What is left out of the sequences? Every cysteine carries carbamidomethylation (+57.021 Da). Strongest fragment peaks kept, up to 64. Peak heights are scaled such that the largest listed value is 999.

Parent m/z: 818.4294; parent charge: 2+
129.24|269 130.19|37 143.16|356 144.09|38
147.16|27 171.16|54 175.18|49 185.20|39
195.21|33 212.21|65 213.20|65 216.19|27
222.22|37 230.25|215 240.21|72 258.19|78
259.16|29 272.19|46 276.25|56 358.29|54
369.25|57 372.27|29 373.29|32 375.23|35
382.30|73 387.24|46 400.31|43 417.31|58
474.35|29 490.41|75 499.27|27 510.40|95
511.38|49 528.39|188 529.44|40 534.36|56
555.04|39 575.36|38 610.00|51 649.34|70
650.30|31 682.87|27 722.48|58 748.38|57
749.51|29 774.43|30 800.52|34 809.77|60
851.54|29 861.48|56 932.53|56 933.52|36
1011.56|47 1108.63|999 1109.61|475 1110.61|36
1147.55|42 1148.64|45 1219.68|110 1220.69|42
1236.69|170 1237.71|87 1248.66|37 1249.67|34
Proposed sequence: GLTKQPCEFTVVTR (confidence 99%)
Modifications: only the fixed ones | Chemical formula: C71H118N20O22S | Error: -0.5 ppm | Intensity explained: 61% | Bond coverage: 12 of 13 | From protein: Calponin-homology (CH) domain-containing protein (A0A913WYH0) | Organism: Exaiptasia diaphana
Peak annotations:
| m/z | ion |
|---|---|
| 143.16 | a2 |
| 171.16 | b2 |
| 175.18 | y1 |
| 258.19 | y2-H2O |
| 272.19 | b3 |
| 276.25 | y2 |
| 358.29 | y3-NH3 |
| 372.27 | a4 |
| 375.23 | y3 |
| 382.30 | b4-H2O |
| 400.31 | b4 |
| 474.35 | y4 |
| 510.40 | b5-H2O |
| 528.39 | b5 |
| 529.44 | b5 isotope |
| 575.36 | y5 |
| 682.87 | y11++ |
| 722.48 | y6 |
| 851.54 | y7 |
| 1011.56 | y8 |
| 1108.63 | y9 |
| 1109.61 | y9 isotope |
| 1219.68 | y10-NH3 |
| 1220.69 | y10-NH3 isotope |
| 1236.69 | y10 |
| 1237.71 | y10 isotope |

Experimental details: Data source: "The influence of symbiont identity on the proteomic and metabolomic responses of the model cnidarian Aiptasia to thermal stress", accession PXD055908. Biological source: Exaiptasia diaphana. Sample conditions: material: host tissue fraction (symbionts removed). Peptides were produced with trypsin as the protease. MS instrument: Orbitrap Fusion Lumos | fragmentation: HCD. MS2 resolution: low (0.5 m/z tolerance).